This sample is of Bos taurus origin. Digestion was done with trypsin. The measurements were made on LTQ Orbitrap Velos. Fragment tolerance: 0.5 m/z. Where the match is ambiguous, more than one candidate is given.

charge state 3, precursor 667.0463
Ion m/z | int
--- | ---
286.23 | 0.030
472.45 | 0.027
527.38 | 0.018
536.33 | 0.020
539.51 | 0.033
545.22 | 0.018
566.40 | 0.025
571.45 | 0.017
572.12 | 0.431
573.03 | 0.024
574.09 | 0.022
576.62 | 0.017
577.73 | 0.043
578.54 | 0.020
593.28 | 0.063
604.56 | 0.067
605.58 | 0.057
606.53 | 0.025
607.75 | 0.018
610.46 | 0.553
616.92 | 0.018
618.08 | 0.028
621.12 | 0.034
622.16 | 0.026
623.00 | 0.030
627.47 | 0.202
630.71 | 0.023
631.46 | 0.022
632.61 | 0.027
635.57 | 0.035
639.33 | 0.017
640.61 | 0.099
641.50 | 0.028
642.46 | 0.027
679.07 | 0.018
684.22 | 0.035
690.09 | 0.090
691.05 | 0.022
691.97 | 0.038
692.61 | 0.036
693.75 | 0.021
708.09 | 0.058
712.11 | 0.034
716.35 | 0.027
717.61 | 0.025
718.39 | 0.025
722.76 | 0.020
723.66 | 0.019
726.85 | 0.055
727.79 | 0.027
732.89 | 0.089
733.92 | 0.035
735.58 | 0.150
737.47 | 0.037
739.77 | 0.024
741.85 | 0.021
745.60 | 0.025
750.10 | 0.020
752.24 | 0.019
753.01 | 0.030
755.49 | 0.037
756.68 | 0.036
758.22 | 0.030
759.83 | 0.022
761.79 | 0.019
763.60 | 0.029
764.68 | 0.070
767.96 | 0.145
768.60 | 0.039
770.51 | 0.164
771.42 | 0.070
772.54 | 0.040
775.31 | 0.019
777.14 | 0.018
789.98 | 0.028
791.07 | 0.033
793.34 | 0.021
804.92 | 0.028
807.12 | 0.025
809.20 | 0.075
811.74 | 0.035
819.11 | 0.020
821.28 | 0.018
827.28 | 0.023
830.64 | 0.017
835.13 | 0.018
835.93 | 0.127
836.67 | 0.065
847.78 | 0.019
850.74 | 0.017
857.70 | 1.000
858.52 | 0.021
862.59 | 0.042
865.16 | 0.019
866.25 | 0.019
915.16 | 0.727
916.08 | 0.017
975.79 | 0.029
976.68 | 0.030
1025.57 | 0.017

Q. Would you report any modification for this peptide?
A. No reportable modification.

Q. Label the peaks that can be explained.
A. y4 (472.45) | y14²⁺ (735.58) | y16²⁺ (857.70) | y16³⁺ (572.12) | y17²⁺ (915.16) | y17³⁺ (610.46) | b3 (286.23)

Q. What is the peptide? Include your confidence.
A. GIDPFSLDALAKEGIIALR (confidence 99%)

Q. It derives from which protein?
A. T-complex protein 1 subunit zeta (CCT6A, Q3MHL7), residues 296 to 314.

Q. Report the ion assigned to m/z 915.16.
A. That's y17²⁺ at m/z 915.16, in other words the last 17 residues (DPFSLDALAKEGIIALR), charge 2+.

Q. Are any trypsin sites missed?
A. 1 missed, following K12.